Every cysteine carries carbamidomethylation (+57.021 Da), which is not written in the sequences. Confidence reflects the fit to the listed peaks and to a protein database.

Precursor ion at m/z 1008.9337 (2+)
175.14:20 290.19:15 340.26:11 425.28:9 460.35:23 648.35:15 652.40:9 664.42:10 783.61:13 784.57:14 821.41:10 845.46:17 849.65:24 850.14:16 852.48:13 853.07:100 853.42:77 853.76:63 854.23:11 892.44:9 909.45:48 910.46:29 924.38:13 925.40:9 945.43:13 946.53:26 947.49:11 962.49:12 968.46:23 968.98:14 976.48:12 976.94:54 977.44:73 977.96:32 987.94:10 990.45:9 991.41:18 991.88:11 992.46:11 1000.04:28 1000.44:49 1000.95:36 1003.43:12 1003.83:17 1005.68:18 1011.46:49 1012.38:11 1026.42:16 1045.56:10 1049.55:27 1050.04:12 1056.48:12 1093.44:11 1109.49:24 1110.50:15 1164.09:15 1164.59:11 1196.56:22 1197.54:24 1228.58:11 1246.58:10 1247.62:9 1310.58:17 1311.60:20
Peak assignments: y1 at 175.14, y2 at 290.19, y4 at 460.35, y6 at 648.35, b9 at 821.41, y8 at 852.48, y9 at 909.45, y9 isotope at 910.46, b11-NH3 at 990.45, precursor-H2O(2+) at 1000.04, y11 at 1109.49, y11 isotope at 1110.50, y12 at 1196.56, y13 at 1310.58
Peptide matches:
1. LGGGMGSM(+15.99)NSVTGGM(+15.99)GMGLDR [0.50]
2. LGGGM(+15.99)GSMNSVTGGM(+15.99)GMGLDR [0.25]
3. LGGGMGSM(+15.99)NSVTGGMGM(+15.99)GLDR [0.15]
4. LGGGM(+15.99)GSMNSVTGGMGM(+15.99)GLDR [0.10]
Observed mass: 2015.853 Da

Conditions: The specimen is from Homo sapiens. Enzyme used for proteolysis: trypsin. Mass spectrometer: Orbitrap Fusion Lumos. Fragmentation method: HCD. Fragments were measured at unit resolution, so match them within 0.5 m/z.